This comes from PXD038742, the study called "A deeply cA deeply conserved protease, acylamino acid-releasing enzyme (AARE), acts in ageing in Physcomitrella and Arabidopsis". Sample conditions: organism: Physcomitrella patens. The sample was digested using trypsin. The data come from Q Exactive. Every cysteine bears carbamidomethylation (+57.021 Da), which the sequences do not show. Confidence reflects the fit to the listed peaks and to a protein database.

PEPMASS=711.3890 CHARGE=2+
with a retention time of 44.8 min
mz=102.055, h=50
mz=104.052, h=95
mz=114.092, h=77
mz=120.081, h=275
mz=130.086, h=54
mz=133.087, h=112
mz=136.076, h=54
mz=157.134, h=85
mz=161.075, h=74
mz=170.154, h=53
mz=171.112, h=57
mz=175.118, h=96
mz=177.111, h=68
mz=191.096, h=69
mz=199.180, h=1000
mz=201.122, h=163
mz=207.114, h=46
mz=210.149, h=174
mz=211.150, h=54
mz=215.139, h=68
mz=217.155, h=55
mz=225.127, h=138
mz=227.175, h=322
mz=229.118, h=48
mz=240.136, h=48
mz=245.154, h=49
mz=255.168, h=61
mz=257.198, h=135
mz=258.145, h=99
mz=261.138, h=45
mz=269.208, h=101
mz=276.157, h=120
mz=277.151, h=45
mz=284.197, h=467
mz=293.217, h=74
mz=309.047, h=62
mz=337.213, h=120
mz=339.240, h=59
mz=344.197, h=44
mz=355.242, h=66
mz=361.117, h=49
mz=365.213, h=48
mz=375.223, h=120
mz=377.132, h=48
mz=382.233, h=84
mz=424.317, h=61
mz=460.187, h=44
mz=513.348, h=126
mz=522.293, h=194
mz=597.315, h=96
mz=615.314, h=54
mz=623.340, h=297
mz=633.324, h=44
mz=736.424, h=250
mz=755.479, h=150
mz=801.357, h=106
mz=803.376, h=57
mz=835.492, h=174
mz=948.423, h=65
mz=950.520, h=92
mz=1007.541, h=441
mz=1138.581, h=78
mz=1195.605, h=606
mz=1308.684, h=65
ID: ILGMGDVLTFVEK, probability 0.99
Modifications: none
Formula: C65H108N14O19S
Share of listed intensity explained: 63%
Cleavages seen: 11 of 12
Protein: signal-recognition-particle GTPase (LOC112286118, A9RGM4)
Neutral mass: 1420.763 Da
Order not fixed by the main ion series: E12-K13
Peak identities: y2 = 276.157, y3 = 375.223, y4 = 522.293, y5 = 623.340, y6 = 736.424, y7 = 835.492, y8 = 950.520, y9 = 1007.541, y10 = 1138.581, y11 = 1195.605, y12 = 1308.684, b2 = 227.175, b3 = 284.197, y1-NH3 = 130.086, y2-H2O = 258.145, a2 = 199.180, internal-LG = 171.112, internal-VE-CO = 201.122, internal-LT = 215.139, internal-VE = 229.118, internal-GMGD = 361.117, immonium E = 102.055, immonium M = 104.052, immonium F = 120.081